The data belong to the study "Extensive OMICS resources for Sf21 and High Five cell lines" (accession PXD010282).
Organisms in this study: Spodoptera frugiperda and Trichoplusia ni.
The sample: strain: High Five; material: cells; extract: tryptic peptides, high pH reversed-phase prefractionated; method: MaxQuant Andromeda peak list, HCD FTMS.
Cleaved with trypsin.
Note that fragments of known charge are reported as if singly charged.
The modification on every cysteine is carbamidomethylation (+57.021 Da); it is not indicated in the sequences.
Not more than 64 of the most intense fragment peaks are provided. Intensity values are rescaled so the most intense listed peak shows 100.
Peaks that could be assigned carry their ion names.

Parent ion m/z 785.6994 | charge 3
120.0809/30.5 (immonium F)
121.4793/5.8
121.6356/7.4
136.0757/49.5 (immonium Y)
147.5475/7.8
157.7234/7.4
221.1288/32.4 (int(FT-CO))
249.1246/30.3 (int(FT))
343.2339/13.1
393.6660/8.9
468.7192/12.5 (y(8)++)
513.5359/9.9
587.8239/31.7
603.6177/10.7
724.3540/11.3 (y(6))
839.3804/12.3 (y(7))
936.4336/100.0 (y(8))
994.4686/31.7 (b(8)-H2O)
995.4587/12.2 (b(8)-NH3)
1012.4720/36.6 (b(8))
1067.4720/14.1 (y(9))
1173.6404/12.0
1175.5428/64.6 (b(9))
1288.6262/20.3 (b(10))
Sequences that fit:
1. VTRDEYFTYLMPDGELYDK, highly likely
Modified residues: none; Chemical formula: C107H155N23O35S; Calculated mass: 2354.0777 Da; Share of listed intensity explained: 80%; Bond coverage: 6 of 18; Protein match: EIF-2-alpha kinase activator GCN1 (LOC113504678, A0A7E5WRW0); Taxon: Trichoplusia ni; Neutral mass: 2354.076 Da; Order not fixed by the main ion series: V1-T8, G14-K19